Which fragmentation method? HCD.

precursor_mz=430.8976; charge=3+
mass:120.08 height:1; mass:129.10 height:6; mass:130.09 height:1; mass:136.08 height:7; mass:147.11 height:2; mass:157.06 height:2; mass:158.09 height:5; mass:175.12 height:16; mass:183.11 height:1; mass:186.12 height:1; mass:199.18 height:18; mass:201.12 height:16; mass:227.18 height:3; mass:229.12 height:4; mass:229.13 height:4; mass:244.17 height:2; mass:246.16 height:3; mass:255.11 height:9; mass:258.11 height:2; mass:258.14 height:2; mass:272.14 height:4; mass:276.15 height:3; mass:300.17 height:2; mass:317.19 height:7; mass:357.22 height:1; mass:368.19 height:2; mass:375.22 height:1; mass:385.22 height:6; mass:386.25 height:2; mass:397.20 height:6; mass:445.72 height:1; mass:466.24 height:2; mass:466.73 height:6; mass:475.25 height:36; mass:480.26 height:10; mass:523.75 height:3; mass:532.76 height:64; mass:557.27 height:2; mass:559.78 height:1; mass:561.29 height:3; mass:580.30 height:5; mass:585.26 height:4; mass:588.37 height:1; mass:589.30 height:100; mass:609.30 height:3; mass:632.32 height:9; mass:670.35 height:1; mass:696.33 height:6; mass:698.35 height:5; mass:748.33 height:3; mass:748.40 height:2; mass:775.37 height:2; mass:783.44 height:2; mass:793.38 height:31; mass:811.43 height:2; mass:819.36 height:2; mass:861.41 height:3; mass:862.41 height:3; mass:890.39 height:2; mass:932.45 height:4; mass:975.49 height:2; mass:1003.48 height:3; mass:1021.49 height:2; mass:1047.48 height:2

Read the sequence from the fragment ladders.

For precursor m/z 430.8976 and charge 3+: neutral mass 1289.671 Da.

y ladder, read from the C-terminal end, beginning with water plus a proton (19.018):
y1 175.12: +156.10 = R
y2 246.16: +71.04 = A
y3 317.19: +71.03 = A
y4 480.26: +163.07 = Y
y5 609.30: +129.04 = E
y6 696.33: +87.03 = S
y7 793.38: +97.05 = P
Difference between MH+ and the last y ion: 497.30 = a gap (residues unknown)

The b ladder begins at 1.007 (a proton) and is read from the N-terminus:
b2 227.18: +226.17 = tentatively L/I + L/I
b ion 811.43: +584.25 = a gap (residues unknown)

The complement of y 793.38 lies 271.13 from b 227.18: a gap that could be D + R

What the steps support is <gap 226.17><gap 271.13>PSEYAAR; they leave the rest open.

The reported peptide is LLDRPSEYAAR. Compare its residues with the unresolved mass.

Gap 226.17 -> LL (226.168)
Gap 271.13 -> DR (271.128)
The whole peptide comes to 1289.673 Da, against 1289.671 measured.

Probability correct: 0.99
Fragment annotation:
mz,ion
175.12,y1
246.16,y2
317.19,y3
480.26,y4
609.30,y5
696.33,y6
793.38,y7
397.20,y7^2
475.25,y8^2
532.76,y9^2
589.30,y10^2
227.18,b2
811.43,b7
158.09,y1-NH3
229.13,y2-NH3
300.17,y3-NH3
775.37,y7-H2O
932.45,y8-NH3
466.24,y8-H2O^2
466.73,y8-NH3^2
1047.48,y9-NH3
523.75,y9-H2O^2
580.30,y10-H2O^2
199.18,a2
783.44,a7
201.12,int(LD-CO)
229.12,int(LD)
272.14,int(DR)
385.22,int(LDR)
136.08,immonium Y